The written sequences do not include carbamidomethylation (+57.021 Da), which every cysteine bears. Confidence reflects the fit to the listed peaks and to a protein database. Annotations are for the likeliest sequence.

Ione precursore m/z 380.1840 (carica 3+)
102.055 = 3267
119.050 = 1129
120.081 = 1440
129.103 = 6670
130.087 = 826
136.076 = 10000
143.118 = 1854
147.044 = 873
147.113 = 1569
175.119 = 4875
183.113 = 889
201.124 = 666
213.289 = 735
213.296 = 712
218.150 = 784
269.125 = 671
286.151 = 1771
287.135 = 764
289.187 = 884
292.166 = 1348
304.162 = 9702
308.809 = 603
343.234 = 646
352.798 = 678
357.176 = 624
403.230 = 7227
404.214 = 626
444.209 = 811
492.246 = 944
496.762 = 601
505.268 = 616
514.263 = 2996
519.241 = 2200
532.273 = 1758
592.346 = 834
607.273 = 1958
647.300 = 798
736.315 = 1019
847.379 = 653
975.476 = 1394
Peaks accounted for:
imm. Y	136.076
y2	304.162
y3	403.230
y1	175.119
imm. E	102.055
y4-H2O	514.263
b6	607.273
y2-H2O	286.151
y4	532.273
b7	736.315
b5	444.209
y2-NH3	287.135
LYEV internal	505.268
Sequence: ASGDLYEVER
Est. probability: 0.99
Other possibilities: nothing close
Chemical formula: C48H75N13O19; Error: -0.0 ppm; Bonds covered: 5 of 9; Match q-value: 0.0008; Neutral mass: 1137.530 Da; Order not fixed by the main ion series: A1-L5

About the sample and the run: Sampled organism(s): Homo sapiens. Conditions of this sample: strain: HEK293; material: cell lysate pull-down (bound fraction); extract: nanotrap immunoprecipitation. The protease used was trypsin. MS instrument: Q Exactive HF. Charge deconvolution was applied to those fragments whose charge was readable.